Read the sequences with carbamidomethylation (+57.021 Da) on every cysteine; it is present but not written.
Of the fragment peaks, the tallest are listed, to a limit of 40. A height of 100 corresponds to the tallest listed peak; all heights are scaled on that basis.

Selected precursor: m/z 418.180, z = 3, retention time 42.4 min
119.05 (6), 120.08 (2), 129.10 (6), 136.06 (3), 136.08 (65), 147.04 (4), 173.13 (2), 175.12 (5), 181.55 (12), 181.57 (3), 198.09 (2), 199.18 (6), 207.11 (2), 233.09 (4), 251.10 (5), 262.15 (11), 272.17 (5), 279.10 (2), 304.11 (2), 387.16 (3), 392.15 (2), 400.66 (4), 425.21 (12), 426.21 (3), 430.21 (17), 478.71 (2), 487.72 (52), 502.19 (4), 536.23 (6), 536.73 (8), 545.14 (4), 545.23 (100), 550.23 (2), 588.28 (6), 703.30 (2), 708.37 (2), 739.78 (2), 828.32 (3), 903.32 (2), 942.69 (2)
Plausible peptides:
- YDDRDYYSR - 0.99
Modifications: none
Source protein: Transformer-2 protein homolog beta (Tra2b, P62996)
Residues: 230-238
Termini: one end was not made by the enzyme
Fragment matches: 136.08 immonium Y, 175.12 y1, 251.10 a2, 262.15 y2, 279.10 b2, 387.16 int DDR, 425.21 y3, 430.21 y6^2+, 478.71 y7-H2O^2+, 487.72 y7^2+, 502.19 int DDRD, 536.23 y8-H2O^2+, 545.23 y8^2+, 550.23 b4, 588.28 y4, 703.30 y5, 828.32 b6

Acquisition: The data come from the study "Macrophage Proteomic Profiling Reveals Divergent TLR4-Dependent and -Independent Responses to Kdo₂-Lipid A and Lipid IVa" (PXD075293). Material from Mus musculus was analysed. Immortalized mouse bone-marrow-derived macrophages were stimulated with hexa-acylated Kdo2-lipid A or tetra-acylated lipid IVa extracellularly, by transfection, or by Pam3CSK4 priming followed by transfection (non-canonical inflammasome stimulation), and profiled by label-free proteomics. These runs are a pilot comparing acyloxyacyl hydrolase (AOAH) knockout and wild-type macrophages under double stimulation with Kdo2-lipid A. Experimental condition: strain: immortalized bone-marrow-derived macrophages (iBMDM); material: cells; genotype: wild type; treatment: Pam3CSK4 priming then transfected Kdo2-lipid A (double stimulation); time: 6 h priming then 24 h transfection. Peptides were generated by digestion with trypsin. Fragmentation: HCD; instrument: LTQ Orbitrap Elite.